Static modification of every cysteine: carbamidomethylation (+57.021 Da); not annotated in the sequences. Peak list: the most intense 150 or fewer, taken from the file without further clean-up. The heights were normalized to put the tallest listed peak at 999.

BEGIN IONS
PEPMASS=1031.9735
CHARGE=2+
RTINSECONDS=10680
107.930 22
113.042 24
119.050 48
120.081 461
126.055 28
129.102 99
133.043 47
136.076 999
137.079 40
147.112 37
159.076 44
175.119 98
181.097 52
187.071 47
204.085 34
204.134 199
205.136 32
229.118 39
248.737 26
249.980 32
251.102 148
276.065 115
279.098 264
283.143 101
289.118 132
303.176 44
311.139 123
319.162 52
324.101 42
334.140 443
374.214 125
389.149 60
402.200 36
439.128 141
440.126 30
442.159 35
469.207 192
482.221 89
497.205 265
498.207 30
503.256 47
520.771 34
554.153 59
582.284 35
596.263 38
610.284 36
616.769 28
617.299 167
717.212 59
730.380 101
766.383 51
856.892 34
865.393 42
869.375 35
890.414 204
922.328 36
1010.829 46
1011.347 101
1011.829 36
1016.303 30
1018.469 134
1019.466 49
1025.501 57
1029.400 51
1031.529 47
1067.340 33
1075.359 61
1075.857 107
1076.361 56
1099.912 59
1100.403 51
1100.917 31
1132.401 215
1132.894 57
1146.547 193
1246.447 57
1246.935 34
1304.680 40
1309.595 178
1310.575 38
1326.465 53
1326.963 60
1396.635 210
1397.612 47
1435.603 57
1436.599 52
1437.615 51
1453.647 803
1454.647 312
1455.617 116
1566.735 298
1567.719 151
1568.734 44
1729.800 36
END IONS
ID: N(deam)AFYIGSYQQCINEAQR (0.99)
Modified residues: deamidation on N1
Molecular formula: C89H131N25O30S
Calculated mass: 2061.9214 Da
Backbone bonds with an ion: 15 of 16
From protein: Coatomer subunit epsilon (COPE, O14579)
Residues: 24-40
Assigned peaks:
| m/z | ion |
|---|---|
| 136.076 | imm(Y) |
| 1453.647 | y12 |
| 120.081 | imm(F) |
| 334.140 | b3 |
| 1454.647 | y12 M+1 |
| 1566.735 | y13 |
| 497.205 | b4 |
| 1396.635 | y11 |
| 890.414 | y7 |
| 1146.547 | y9 |
| 469.207 | a4 |
| 1309.595 | y10 |
| 617.299 | y5 |
| 251.102 | internal-SY |
| 1018.469 | y8 |
| 374.214 | y3 |
| 311.139 | internal-FY |
| 730.380 | y6 |
| 283.143 | internal-FY-28 |
| 175.119 | y1 |
| 1019.466 | y8 M+1 |
| 133.043 | imm(C(cam)) |
| 503.256 | y4 |
| 187.071 | b2 |
| 159.076 | a2 |
| 303.176 | y2 |
| 865.393 | y14^2 |
| 137.079 | imm(Y) M+1 |
| 1729.800 | y14 |
| 610.284 | b5 |
| 856.892 | y14-17^2 |
| 498.207 | b4 M+1 |

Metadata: This sample is of Homo sapiens origin. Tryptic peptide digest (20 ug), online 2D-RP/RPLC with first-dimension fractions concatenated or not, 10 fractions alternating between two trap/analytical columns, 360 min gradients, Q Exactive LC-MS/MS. Experimental condition: fraction: 06. Protein cleavage by trypsin. Tandem mass spectra were obtained by HCD.